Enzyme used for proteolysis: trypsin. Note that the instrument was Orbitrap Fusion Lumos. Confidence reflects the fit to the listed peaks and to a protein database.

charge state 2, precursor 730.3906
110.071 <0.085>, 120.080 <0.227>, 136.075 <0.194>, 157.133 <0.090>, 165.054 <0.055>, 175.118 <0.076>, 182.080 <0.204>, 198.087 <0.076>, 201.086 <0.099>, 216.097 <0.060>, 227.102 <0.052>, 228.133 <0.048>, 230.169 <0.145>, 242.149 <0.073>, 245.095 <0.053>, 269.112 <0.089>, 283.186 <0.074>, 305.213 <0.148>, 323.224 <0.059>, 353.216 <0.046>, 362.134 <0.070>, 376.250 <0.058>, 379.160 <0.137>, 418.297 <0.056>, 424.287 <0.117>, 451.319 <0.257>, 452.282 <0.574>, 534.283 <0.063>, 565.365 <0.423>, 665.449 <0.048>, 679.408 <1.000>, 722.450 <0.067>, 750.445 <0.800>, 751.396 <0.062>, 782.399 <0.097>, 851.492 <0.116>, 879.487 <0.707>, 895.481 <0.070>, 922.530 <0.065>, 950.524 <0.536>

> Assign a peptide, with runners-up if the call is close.
(tmtpro)-FLNAEALQSY (99%)

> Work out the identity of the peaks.
182.08 y1+ +Y
269.11 y2+ +S
452.28 b1+ +(tmtpro)-F
565.37 b2+ +L
679.41 b3+ +N
750.45 b4+ +A
879.49 b5+ +E
950.52 b6+ +A
379.16 y3-H2O+
424.29 a1+
722.45 a4+
851.49 a5+
922.53 a6+
198.09 int. QS-H2O
201.09 int. AE
216.10 int. QS
228.13 int. LN
242.15 int. LQ
120.08 Imm-F
136.08 Imm-Y
305.21 cleaved tag